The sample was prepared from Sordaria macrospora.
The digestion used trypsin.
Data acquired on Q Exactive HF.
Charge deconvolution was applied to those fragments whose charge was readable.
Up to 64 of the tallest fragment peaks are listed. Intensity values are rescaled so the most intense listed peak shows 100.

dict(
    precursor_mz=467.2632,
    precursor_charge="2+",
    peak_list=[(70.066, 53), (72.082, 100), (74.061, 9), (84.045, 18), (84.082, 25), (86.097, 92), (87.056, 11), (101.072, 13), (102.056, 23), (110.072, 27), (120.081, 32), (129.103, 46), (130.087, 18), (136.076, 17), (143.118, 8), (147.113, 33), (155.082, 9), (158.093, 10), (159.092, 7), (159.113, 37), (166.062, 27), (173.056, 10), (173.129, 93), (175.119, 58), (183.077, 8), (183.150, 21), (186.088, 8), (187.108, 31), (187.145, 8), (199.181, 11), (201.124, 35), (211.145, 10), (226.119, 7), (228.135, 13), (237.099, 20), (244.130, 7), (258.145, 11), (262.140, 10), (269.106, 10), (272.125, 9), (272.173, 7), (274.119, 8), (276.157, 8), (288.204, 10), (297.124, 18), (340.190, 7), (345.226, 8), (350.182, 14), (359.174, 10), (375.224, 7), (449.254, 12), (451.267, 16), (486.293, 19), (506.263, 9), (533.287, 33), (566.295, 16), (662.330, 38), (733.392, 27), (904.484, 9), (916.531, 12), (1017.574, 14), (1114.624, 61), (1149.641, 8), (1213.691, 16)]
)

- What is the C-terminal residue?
  Lysine, K.

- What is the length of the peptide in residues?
  8 residues in total.

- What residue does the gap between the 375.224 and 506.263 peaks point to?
  Delta = 131.039; match: methionine (M) (residue mass 131.040).

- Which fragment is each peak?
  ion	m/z
y(1) +K	147.113
y(2) +D	262.140
y(3) +L	375.224
y(4) +M	506.263
y(6) +VQ	733.392
b(2) +TV	201.124
y(1)-H2O	129.103
y(1)-NH3	130.087
y(2)-H2O	244.130
a(1)	74.061
a(2)	173.129
internal-VQM	359.174
imm. V	72.082
imm. Q-NH3	84.045
imm. K-NH3	84.082
imm. L/I	86.097
imm. Q	101.072

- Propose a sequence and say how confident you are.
  TVVQMLDK - 90%

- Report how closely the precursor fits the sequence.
  Calculated m/z 467.2573 implies an error of +12.6 ppm.

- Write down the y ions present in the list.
  y1, y2, y3, y4 and y6.